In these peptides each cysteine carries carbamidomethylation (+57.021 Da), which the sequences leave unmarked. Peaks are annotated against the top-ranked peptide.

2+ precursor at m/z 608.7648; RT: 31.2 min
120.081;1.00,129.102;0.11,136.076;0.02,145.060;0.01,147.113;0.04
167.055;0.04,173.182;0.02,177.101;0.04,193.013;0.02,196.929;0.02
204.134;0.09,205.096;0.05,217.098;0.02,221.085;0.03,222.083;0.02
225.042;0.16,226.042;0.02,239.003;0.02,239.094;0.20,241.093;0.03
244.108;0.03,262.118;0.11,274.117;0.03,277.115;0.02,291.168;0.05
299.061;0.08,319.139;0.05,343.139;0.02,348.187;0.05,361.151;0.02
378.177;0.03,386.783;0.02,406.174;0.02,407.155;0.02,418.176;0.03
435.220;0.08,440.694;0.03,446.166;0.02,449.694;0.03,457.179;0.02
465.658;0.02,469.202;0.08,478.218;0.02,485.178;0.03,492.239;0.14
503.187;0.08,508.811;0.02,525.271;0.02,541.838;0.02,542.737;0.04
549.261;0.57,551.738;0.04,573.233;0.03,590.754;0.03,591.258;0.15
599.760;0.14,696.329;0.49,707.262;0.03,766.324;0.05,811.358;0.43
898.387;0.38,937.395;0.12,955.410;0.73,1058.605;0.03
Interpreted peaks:
147.113 → y1
204.134 → y2
291.168 → y3
348.187 → y4
435.220 → y5
492.239 → y6
549.261 → y7
696.329 → y8
811.358 → y9
898.387 → y10
449.694 → y10^2
955.410 → y11
551.738 → y12^2
262.118 → b3
319.139 → b4
406.174 → b5
129.102 → y1-H2O
440.694 → y10-H2O^2
937.395 → y11-H2O
469.202 → y11-H2O^2
542.737 → y12-H2O^2
244.108 → b3-H2O
503.187 → b6-H2O
378.177 → a5
599.760 → precursor-H2O^2
145.060 → int GS
177.101 → int GF-CO
205.096 → int GF
407.155 → int FGSD
120.081 → F immonium
Candidate sequences: {"GGFGSDFGGSGSGK": "99%"}
Formula: C51H73N15O20
Monoisotopic mass: 1215.5156 Da
Precursor error: -0.5 ppm
Intensity explained: 79%
From protein: Mitochondrial import inner membrane translocase subunit Tim13 (TIMM13, Q9Y5L4)
Location: 3-16
Protein's organism: Homo sapiens
Neutral mass: 1215.515 Da
Order not fixed by the main ion series: none

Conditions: Sampled organism(s): Homo sapiens. Fragmentation = HCD.